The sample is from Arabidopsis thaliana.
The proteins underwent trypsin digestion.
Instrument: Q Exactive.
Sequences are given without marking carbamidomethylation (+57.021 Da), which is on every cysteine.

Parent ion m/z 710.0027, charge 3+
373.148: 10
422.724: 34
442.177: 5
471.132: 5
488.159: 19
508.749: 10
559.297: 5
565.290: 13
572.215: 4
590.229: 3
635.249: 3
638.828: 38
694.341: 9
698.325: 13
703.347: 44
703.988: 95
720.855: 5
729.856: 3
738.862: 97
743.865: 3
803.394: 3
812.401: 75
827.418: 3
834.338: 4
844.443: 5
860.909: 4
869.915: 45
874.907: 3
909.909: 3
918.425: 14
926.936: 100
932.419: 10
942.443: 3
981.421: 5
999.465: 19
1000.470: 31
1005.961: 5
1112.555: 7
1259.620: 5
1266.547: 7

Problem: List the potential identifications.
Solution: {"QFNDFAEFLGDERAQNAR": "99%"}

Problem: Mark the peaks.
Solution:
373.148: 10 [b3-NH3]
422.724: 34 [y7++]
442.177: 5 [unknown]
471.132: 5 [unknown]
488.159: 19 [unknown]
508.749: 10 [y9++]
559.297: 5 [y5]
565.290: 13 [y10++]
572.215: 4 [unknown]
590.229: 3 [unknown]
635.249: 3 [b5-NH3]
638.828: 38 [y11++]
694.341: 9 [y12-H2O++]
698.325: 13 [unknown]
703.347: 44 [y12++]
703.988: 95 [unknown]
720.855: 5 [unknown]
729.856: 3 [y13-H2O++]
738.862: 97 [y13++]
743.865: 3 [unknown]
803.394: 3 [y14-H2O++]
812.401: 75 [y14++]
827.418: 3 [y7-NH3]
834.338: 4 [b7-H2O]
844.443: 5 [y7]
860.909: 4 [y15-H2O++]
869.915: 45 [y15++]
874.907: 3 [unknown]
909.909: 3 [unknown]
918.425: 14 [y16-NH3++]
926.936: 100 [y16++]
932.419: 10 [unknown]
942.443: 3 [y8-NH3]
981.421: 5 [b8-H2O]
999.465: 19 [y9-NH3]
1000.470: 31 [y17++]
1005.961: 5 [unknown]
1112.555: 7 [y10-NH3]
1259.620: 5 [y11-NH3]
1266.547: 7 [b11-H2O]

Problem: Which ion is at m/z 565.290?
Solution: m/z 565.290 is due to y10++, that is, the last 10 residues (LGDERAQNAR), charge 2+.